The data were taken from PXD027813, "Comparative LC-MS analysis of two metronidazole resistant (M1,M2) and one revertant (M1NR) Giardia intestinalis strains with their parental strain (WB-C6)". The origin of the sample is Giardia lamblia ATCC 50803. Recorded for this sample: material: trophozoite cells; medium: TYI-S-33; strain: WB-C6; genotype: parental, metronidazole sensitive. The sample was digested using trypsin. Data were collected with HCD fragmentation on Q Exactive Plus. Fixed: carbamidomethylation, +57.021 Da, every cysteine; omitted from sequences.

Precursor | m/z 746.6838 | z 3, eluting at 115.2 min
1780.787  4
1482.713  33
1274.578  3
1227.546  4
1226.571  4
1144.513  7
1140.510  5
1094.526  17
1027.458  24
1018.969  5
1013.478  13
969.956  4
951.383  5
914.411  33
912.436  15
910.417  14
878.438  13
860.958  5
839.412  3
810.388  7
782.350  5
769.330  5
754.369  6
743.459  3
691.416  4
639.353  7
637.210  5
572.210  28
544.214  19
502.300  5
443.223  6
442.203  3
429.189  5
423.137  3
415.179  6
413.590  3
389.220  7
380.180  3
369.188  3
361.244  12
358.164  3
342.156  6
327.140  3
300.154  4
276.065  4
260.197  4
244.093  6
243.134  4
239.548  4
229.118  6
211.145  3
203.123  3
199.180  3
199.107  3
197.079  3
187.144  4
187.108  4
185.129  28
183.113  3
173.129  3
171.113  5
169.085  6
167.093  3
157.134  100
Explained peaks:
mz,ion
260.197,y2
361.244,y3
639.353,y5
754.369,y6
914.411,y7
1013.478,y8
1144.513,y9
1482.713,y12
810.388,y13^2
912.436,y15^2
969.956,y16^2
1027.458,y17^2
185.129,b2
300.154,b3
415.179,b4
1094.526,b10
157.134,a2
211.145,int. PL
229.118,int. LD
276.065,int. CD
342.156,int. FGH
Candidates, best first:
* ALDDFGHPLQMVCDFMTIK 99%
Molecular formula: C99H152N24O29S3
Calculated monoisotopic mass: 2237.0319 Da
Error: -1.0 ppm
Intensity explained: 59%
Bond coverage: 12 of 18
Precursor neutral mass: 2237.030 Da